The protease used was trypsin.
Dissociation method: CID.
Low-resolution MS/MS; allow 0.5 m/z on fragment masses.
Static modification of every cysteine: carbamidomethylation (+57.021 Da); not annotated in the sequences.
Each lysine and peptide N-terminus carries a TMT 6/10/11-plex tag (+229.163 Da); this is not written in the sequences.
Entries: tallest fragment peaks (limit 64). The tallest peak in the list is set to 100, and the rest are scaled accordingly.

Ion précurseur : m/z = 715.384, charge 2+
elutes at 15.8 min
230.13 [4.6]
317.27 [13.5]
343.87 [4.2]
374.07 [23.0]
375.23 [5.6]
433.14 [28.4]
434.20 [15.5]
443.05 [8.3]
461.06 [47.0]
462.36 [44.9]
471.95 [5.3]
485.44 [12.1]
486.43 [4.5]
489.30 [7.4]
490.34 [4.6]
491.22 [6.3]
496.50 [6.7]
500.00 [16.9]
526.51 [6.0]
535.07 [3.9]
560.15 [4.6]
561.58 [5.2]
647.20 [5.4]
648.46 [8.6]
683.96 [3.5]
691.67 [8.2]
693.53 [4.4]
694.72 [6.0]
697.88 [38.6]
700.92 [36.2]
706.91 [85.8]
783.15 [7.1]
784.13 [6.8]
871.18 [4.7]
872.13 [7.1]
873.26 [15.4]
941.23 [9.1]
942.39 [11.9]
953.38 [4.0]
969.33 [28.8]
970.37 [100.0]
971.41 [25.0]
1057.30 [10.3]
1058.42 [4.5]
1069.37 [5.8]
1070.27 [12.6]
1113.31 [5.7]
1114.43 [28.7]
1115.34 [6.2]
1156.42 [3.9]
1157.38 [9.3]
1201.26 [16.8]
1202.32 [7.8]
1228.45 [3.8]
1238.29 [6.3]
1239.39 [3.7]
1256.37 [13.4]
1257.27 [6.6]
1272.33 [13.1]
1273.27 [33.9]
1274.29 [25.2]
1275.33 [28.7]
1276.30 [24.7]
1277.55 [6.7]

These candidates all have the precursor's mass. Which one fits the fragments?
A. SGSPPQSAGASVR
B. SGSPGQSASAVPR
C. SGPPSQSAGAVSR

Pick A, SGSPPQSAGASVR. Matching b and y ions: 14 for A, 8 for B and 9 for C.

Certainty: almost certain
Fragment assignments:
* 489.30 = y5
* 560.15 = y6
* 647.20 = y7
* 969.33 = y10
* 485.44 = y10 2+
* 1113.31 = y12
* 317.27 = b1
* 374.07 = b2
* 461.06 = b3
* 783.15 = b6
* 941.23 = b8
* 1069.37 = b10
* 1156.42 = b11
* 443.05 = b3-H2O
* 433.14 = a3
* 375.23 = b2 iso1